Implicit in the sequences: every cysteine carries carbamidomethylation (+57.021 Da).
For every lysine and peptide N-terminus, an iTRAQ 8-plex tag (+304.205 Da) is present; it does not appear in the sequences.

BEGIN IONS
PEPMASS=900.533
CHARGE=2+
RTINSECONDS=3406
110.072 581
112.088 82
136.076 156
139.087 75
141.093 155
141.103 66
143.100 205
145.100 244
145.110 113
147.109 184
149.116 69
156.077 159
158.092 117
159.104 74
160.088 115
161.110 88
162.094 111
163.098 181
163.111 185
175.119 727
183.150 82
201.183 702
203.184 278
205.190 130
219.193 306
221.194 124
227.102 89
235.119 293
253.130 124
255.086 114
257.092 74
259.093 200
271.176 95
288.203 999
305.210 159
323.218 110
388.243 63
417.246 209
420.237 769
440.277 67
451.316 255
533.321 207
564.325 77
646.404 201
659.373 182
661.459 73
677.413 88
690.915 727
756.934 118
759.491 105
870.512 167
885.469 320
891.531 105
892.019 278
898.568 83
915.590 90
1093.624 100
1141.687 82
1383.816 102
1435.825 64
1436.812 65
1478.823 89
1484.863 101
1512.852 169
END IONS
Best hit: DILLRPELEELR (very high, 99%)
Modifications: only the fixed ones
Matched intensity: 50%
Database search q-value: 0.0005
Source protein: NADH-cytochrome b5 reductase 3 (CYB5R3, P00387)
Protein positions: 215-226
Organism: Homo sapiens
Observed mass: 1799.051 Da
What each peak is:
112.09 → R-NH3 immonium
158.09 → y1-NH3
175.12 → y1
227.10 → PE internal
259.09 → EE internal
271.18 → y2-NH3
288.20 → y2
305.21 → tag ion
417.25 → y3
420.24 → b1
533.32 → b2
646.40 → b3
659.37 → y5
690.92 → y11(2+)
756.93 → b10(2+)
759.49 → b4
885.47 → y7
891.53 → parent-H2O(2+)
892.02 → parent-NH3(2+)
898.57 → b5-NH3
915.59 → b5
1141.69 → b7
1383.82 → b9
1484.86 → a10
1512.85 → b10

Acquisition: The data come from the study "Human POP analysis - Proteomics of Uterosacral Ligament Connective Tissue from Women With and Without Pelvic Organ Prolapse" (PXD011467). This one is from Homo sapiens. Recorded for this sample: material: uterosacral ligament connective tissue. Proteins were digested with trypsin. Instrument used: Q Exactive.